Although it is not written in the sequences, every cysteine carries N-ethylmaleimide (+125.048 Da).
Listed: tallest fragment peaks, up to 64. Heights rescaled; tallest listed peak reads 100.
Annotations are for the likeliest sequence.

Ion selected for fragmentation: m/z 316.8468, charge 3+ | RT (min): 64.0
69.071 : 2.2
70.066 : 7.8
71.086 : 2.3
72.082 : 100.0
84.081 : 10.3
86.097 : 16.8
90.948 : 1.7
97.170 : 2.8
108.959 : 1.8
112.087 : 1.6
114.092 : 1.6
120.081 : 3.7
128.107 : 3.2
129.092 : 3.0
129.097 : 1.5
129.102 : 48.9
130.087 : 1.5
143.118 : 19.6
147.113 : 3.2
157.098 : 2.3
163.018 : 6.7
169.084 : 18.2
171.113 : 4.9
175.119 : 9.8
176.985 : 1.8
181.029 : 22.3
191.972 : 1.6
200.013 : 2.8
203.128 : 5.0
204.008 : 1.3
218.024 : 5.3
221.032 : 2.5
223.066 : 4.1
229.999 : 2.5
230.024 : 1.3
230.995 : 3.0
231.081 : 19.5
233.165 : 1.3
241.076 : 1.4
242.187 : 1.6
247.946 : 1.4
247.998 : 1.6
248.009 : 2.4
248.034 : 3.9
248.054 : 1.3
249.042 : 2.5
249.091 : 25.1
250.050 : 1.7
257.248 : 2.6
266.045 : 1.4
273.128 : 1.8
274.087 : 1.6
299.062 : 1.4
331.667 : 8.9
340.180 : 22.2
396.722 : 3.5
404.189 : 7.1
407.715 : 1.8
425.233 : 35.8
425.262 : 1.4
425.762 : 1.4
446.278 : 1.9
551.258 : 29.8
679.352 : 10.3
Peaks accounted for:
mz,ion
72.082,V immonium
84.081,K-NH3 immonium
86.097,L/I immonium
112.087,R-NH3 immonium
120.081,F immonium
129.102,a2
143.118,GL-CO internal
157.098,b2
171.113,GL internal
175.119,y1
242.187,a3
331.667,y5-NH3²⁺
340.180,y5²⁺
396.722,y6²⁺
404.189,y3
425.233,y7²⁺
446.278,GLKF internal
551.258,y4
679.352,y5
First choice: VGLKFNDR
Probability: 99%
Matched intensity: 64%

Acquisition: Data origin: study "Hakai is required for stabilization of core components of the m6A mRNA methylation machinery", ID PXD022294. The sample is from Drosophila melanogaster. Sample details: strain: S2R+; material: cells; genotype: control knockdown (lacZ dsRNA). Cleavage enzyme: trypsin. Spectra were acquired by HCD fragmentation; the instrument was Q Exactive Plus.